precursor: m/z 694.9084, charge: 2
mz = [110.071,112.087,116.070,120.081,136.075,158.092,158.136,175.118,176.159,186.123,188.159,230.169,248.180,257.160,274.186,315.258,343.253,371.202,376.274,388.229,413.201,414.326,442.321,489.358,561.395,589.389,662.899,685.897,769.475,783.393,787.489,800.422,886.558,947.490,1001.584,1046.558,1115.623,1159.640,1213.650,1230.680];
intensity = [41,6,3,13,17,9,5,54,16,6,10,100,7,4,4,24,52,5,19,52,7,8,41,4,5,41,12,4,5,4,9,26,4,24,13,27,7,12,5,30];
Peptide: (tmt)-LVFPTVDNVR 99%
Modified residues: a TMT 6/10/11-plex tag on the N-terminus
Calculated mass: 1387.8026 Da
Error: -0.3 ppm
Intensity explained: 75%
Backbone bonds with an ion: 8 of 9
Source protein: Tyrosyl-DNA phosphodiesterase 1 (NEMVEDRAFT_v1g88621, A7RP14)
Residues the ladder does not order: P4-T5
Explained peaks: 112.087: R-NH3 immonium; 120.081: F immonium; 158.092: y1-NH3; 175.118: y1; 230.169: tag ion; 257.160: y2-NH3; 274.186: y2; 315.258: a1; 343.253: b1; 371.202: y3-NH3; 388.229: y3; 413.201: internal PTVD; 414.326: a2; 442.321: b2; 561.395: a3; 589.389: b3; 685.897: parent-H2O++; 769.475: b5-H2O; 783.393: y7-NH3; 787.489: b5; 800.422: y7; 886.558: b6; 947.490: y8; 1001.584: b7; 1046.558: y9; 1115.623: b8

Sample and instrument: Sampled organism(s): Nematostella vectensis. The sample: material: decellularized mesoglea (extracellular matrix). Digestion: trypsin. Spectra were acquired on Q Exactive.